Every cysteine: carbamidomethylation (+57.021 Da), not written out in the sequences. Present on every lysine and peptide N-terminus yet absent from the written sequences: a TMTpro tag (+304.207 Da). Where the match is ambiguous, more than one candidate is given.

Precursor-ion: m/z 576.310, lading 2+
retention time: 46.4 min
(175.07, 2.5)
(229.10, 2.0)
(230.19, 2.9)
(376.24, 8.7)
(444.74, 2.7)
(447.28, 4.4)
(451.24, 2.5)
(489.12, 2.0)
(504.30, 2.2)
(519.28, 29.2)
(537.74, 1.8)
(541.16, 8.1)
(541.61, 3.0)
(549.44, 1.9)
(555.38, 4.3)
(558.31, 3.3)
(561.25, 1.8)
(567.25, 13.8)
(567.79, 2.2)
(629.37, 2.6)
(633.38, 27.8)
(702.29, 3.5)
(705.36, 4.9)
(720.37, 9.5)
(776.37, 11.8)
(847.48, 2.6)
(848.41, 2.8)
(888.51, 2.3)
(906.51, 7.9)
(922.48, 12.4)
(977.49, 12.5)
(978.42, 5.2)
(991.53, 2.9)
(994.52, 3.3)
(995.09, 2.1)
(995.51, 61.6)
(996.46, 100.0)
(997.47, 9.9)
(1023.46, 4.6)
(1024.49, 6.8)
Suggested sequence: AAGESWAR, probability 0.99
Modifications: only the fixed ones
Formula: C44[13C]7H79N13[15N]2O15
Explained intensity: 37%
Bond coverage: 7 of 7
Protein: Multifunctional fusion protein (secF, A0A291Q185)
Residues: 180-187
Fragment annotation: 519.28: y4 | 633.38: b4 | 567.25: prec-H2O++ | 977.49: b7 | 776.37: y7 | 720.37: b5 | 376.24: b1 | 906.51: b6 | 978.42: b7 M+1 | 705.36: y6 | 447.28: b2 | 702.29: b5-H2O | 175.07: y1 | 888.51: b6-H2O | 504.30: b3 | 229.10: y2-NH3

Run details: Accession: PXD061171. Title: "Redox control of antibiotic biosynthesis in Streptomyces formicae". The analysed material came from Streptomyces formicae. Conditions of this sample: material: whole-cell biomass; medium: SFM agar; time: 5 days growth. Proteins were digested with trypsin. Setup: Orbitrap Eclipse, CID. Fragment masses are of low resolution, good to about 0.5 m/z.